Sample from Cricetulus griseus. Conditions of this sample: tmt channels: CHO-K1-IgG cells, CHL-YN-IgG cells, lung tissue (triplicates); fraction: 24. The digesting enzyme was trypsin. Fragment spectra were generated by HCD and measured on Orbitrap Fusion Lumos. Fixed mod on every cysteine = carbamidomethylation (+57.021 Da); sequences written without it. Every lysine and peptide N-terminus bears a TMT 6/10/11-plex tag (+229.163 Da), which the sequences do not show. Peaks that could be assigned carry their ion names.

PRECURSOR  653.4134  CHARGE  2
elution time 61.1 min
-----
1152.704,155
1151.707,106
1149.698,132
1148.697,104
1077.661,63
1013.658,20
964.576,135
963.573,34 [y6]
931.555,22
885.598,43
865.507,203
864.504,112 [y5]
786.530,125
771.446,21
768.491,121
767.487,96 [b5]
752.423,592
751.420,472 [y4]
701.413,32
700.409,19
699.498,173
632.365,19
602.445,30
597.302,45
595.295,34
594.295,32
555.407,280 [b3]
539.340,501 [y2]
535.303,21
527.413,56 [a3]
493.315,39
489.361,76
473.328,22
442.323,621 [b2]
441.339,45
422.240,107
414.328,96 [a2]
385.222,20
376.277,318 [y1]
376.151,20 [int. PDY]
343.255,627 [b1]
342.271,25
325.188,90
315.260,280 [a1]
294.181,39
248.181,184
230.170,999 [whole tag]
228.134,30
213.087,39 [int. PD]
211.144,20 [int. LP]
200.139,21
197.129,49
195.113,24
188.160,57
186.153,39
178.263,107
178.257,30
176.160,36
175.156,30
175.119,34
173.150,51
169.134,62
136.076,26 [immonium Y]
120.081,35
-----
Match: LVLPDYK
P(correct): 95%
Mods: only the fixed ones | Molecular formula: C57[13C]8H106N10[15N]2O15 | Share of listed intensity explained: 57% | Backbone bonds with an ion: 5 of 6 | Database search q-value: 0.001 | Protein: NADH dehydrogenase [ubiquinone] 1 beta subcomplex subunit 3 (Ndufb3, G3HUK4) | Organism: Cricetulus griseus